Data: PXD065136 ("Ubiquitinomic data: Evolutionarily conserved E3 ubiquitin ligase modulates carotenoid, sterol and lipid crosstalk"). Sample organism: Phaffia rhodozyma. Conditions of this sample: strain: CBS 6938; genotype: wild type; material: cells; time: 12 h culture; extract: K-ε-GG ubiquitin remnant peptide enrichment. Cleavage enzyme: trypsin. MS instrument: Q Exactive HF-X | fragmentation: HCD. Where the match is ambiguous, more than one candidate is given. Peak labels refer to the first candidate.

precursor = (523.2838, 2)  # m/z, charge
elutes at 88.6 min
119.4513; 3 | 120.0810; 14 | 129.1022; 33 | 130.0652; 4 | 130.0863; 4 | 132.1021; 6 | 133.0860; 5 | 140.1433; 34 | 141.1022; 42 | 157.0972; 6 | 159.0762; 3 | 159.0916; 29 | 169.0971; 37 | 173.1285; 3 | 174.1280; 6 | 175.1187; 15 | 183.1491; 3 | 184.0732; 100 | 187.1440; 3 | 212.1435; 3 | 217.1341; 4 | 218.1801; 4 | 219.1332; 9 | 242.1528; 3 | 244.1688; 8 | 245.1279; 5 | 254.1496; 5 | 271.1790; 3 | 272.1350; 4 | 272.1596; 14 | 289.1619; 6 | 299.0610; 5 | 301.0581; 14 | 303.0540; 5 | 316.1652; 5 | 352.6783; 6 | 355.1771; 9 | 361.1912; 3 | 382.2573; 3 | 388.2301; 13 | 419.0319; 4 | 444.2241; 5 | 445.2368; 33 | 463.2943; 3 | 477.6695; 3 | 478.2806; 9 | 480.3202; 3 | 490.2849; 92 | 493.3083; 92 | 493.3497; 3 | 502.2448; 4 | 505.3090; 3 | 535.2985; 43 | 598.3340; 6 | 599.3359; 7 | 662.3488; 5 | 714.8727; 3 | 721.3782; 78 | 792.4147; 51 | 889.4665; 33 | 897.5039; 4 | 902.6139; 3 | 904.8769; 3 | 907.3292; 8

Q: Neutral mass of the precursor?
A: 1044.553 Da, calculated as (m/z − 1.00728) × 2.

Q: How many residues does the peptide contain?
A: The peptide has 8 residues.

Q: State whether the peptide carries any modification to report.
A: The answer is yes: carbamylation on the N-terminus.

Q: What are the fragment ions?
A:
y1 +R: 175.12
y2 +N: 289.16
y3 +V: 388.23
y4 +F: 535.30
y5 +W: 721.38
y5^2: 361.19
y6 +A: 792.41
y7 +P: 889.47
y7^2: 445.24
b1 +(carb)-I: 157.10
b2 +P: 254.15
y2-NH3: 272.14
y5-NH3^2: 352.68
a1: 129.10
internal-PAW: 355.18
internal-PAWF: 502.24
F immonium: 120.08
W immonium: 159.09

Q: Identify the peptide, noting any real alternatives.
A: (carb)-IPAWFVNR
Match probability: 85%
Other candidates: anything else (confidence 15%)

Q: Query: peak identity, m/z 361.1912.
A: The ion observed at m/z 361.1912 is y5^2. It represents the last 5 residues (WFVNR), charge 2+.

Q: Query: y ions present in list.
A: y1, y2, y3, y4, y5, y6 and y7.